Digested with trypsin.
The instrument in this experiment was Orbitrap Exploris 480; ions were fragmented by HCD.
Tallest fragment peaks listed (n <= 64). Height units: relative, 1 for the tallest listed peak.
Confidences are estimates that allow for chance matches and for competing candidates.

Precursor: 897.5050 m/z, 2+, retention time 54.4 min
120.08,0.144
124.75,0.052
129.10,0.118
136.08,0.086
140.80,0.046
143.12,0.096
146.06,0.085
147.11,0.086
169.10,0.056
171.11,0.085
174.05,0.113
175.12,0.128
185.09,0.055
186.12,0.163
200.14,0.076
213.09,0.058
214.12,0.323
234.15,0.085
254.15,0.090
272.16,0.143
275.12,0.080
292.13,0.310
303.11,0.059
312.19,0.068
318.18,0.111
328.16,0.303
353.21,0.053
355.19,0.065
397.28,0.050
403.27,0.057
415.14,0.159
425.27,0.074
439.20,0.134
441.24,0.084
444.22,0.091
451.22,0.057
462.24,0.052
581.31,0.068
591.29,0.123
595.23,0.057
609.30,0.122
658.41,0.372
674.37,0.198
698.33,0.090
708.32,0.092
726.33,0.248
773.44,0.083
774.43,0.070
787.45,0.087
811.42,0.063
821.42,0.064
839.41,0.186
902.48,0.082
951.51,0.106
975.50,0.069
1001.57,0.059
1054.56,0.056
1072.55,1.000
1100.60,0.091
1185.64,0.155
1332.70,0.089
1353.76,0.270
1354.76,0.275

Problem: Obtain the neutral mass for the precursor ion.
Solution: It comes to 1792.995 Da, via (m/z − 1.00728) × 2.

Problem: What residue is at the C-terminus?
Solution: K, lysine.

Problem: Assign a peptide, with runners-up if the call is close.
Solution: NVNLPGVVVDLPTLTDK [very high]

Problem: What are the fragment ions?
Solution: 129.10 (y1-H2O) | 147.11 (y1) | 186.12 (a2) | 214.12 (b2) | 254.15 (internal PGV) | 312.19 (internal LPT) | 328.16 (b3) | 425.27 (internal LPTL) | 441.24 (b4) | 674.37 (y6) | 787.45 (y7) | 902.48 (y8) | 1100.60 (y10) | 1353.76 (y13) | 1354.76 (y13 M+1)

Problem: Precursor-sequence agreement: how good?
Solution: The calculated m/z comes out at 897.5040, for an error of +1.1 ppm.

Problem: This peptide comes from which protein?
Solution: Pyruvate kinase (At5g63680, Q0WN17), residues 177 to 193 (shared; other genes: 2).

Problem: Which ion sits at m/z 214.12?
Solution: The peak at m/z 214.12 comes from b2, that is, the first 2 residues (NV), charge 1+.